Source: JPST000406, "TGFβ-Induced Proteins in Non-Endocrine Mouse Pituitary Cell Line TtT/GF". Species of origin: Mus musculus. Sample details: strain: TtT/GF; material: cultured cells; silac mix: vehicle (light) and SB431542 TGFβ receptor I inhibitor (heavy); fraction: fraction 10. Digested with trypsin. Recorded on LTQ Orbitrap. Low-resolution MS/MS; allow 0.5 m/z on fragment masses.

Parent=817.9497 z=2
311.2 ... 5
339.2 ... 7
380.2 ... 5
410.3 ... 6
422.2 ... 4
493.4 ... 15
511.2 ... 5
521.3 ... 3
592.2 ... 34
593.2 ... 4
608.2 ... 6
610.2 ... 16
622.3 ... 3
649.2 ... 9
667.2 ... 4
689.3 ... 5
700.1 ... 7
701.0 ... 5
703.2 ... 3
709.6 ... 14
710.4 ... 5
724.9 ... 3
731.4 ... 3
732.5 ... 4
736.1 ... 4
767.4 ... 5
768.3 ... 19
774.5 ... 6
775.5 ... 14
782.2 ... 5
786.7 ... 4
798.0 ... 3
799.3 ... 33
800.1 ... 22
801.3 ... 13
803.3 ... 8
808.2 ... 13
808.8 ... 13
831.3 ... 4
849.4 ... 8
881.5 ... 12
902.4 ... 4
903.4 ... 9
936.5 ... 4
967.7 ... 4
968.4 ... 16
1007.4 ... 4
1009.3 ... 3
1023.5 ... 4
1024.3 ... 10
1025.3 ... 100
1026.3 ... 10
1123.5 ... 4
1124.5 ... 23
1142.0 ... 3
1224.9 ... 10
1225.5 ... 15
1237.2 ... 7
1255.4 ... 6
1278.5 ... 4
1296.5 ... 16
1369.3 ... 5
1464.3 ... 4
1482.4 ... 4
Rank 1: APAVATVGSIC[+57.0215]DLNLK[+6.0201] (99%)
Molecular formula: C64[13C]6H121N19O23S; Theoretical neutral mass: 1633.8805 Da; Error: +2.7 ppm; Explained intensity: 56%; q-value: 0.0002; Source protein: Filamin-B (Flnb, Q80X90); Organism: Mus musculus; Neutral mass: 1633.885 Da
Assignments: 1025.3 y9 | 592.2 b7-H2O | 1124.5 y10 | 768.3 y6 | 968.4 y8 | 610.2 b7 | 1296.5 y12 | 493.4 y4 | 1225.5 y11 | 808.8 precursor-H2O++ | 881.5 y7 | 1026.3 y9 isotope | 649.2 b8-H2O | 849.4 b10-H2O | 339.2 b4 | 410.3 b5 | 608.2 y5 | 380.2 y3 | 511.2 b6 | 311.2 a4 | 1007.4 y9-H2O | 667.2 b8 | 1278.5 y12-H2O